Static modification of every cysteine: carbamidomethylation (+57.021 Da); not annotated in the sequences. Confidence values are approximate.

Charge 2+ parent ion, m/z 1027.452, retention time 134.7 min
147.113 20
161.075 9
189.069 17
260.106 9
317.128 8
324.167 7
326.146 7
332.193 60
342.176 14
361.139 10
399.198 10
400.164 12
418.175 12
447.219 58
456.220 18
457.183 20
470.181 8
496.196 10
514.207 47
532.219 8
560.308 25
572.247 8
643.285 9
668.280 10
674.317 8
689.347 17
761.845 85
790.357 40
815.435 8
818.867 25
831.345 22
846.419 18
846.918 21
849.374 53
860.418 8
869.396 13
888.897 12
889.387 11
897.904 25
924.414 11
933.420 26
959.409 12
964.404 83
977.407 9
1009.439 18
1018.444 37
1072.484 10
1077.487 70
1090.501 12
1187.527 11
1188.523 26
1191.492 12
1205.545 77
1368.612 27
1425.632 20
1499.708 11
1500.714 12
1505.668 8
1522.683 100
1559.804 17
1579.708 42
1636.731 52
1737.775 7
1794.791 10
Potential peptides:
1. GMAGTGGPGYQIDCEIN(deam)GQK (confidence 99%)
PTMs: deamidation on N17 | Explained intensity: 79% | Backbone bonds with an ion: 16 of 19
Peaks accounted for:
147.113 y1 +K
332.193 y3 +GQ
447.219 y4 +N(deam)
560.308 y5 +I
689.347 y6 +E
849.374 y7 +C
964.404 y8 +D
1077.487 y9 +I
1368.612 y11 +YQ
1425.632 y12 +G
1522.683 y13 +P
761.845 y13++
1579.708 y14 +G
790.357 y14++
1636.731 y15 +G
818.867 y15++
1737.775 y16 +T
869.396 y16++
1794.791 y17 +G
897.904 y17++
933.420 y18++ +A
189.069 b2 +GM
260.106 b3 +A
317.128 b4 +G
418.175 b5 +T
532.219 b7 +GG
977.407 b11
1090.501 b12 +I
1188.523 y10-NH3
1505.668 y13-NH3
888.897 y17-H2O++
889.387 y17-NH3++
924.414 y18-H2O++
400.164 b5-H2O
457.183 b6-H2O
514.207 b7-H2O
668.280 b9-H2O
831.345 b10-H2O
959.409 b11-H2O
1072.484 b12-H2O
161.075 a2
1018.444 p-H2O++
674.317 int(PGYQID)

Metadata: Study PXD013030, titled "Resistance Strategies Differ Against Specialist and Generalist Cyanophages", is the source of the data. Sample conditions: organism: Synechococcus; treatment: cyanophage infection. Enzyme: trypsin. Measured on Q Exactive (HCD).